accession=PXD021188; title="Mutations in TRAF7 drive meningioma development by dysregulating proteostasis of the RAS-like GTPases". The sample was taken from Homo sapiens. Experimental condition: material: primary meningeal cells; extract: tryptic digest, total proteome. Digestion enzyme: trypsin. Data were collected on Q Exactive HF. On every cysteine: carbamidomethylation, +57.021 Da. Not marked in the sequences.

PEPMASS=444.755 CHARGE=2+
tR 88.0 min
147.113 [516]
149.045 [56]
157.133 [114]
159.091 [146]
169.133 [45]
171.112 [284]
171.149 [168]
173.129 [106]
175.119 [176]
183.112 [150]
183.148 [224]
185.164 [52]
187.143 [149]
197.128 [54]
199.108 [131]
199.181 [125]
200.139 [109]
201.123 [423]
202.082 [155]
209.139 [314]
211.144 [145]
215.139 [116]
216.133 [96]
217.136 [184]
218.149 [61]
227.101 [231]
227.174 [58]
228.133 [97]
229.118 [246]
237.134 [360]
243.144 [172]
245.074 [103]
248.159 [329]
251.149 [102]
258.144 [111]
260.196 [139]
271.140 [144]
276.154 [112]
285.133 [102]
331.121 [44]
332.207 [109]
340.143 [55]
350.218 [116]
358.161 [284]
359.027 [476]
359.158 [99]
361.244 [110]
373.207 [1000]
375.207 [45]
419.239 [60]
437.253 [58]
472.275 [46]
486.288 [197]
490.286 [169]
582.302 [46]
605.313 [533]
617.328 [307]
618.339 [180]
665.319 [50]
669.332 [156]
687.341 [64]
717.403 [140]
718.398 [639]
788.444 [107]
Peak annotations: y1 +K 147.113, y2 +T 248.159, y3 +I 361.244, y4 +E 490.286, y5 +D 605.313, y6 +I 718.398, b2 +GL 171.112, y4-H2O 472.275, y4-NH3 2+ 237.134, int(IDE) 358.161
Candidate sequences:
1. GLIDEITK (prob. 99%)
Molecular formula: C39H69N9O14 | Bond coverage: 6 of 7 | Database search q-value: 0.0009 | Observed mass: 887.495 Da